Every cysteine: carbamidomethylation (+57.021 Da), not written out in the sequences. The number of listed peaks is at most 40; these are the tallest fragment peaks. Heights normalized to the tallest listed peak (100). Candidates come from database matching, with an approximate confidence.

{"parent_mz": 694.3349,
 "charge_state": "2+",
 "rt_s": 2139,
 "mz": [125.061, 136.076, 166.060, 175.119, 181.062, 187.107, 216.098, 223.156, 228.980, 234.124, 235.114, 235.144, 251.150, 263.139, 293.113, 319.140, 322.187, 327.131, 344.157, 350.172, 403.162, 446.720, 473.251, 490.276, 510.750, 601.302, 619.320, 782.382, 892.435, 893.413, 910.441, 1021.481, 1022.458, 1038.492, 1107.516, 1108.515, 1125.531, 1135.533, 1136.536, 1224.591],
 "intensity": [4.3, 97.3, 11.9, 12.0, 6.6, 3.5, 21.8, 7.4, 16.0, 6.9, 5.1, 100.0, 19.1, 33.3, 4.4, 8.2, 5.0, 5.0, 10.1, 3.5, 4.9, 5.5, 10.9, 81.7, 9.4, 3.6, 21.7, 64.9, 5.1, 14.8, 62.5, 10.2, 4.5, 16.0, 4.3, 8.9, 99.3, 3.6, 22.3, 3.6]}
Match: YVSQQYEPAFR 0.99
PTMs: none; Chemical formula: C64H90N16O19; Monoisotopic mass: 1386.6568 Da; Precursor error: -1.1 ppm; Cleavages seen: 9 of 10; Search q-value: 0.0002; Order taken from the database: P8-A9
Fragment ions:
a2	235.14
y9	1125.53
imm. Y	136.08
y4	490.28
y6	782.38
y7	910.44
b2	263.14
internal-SQ	216.10
y5	619.32
y8	1038.49
y7-NH3	893.41
y1	175.12
y4-NH3	473.25
y8-NH3	1021.48
internal-SQQ	344.16
y8-H2O++	510.75
y7-H2O++	446.72
y7-H2O	892.44
y2	322.19
internal-YE	293.11
y9-H2O	1107.52
y10	1224.59
y5-H2O	601.30
b3	350.17
internal-VS	187.11

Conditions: Experimental condition: organism: Metallosphaera javensis and Candidatus Micrarchaeota ARM-1; material: whole cells; treatment: co-culture with symbiont ARM-1. Enzymatic digestion was performed using trypsin. Instrument: Orbitrap Exploris 480; fragmentation: HCD.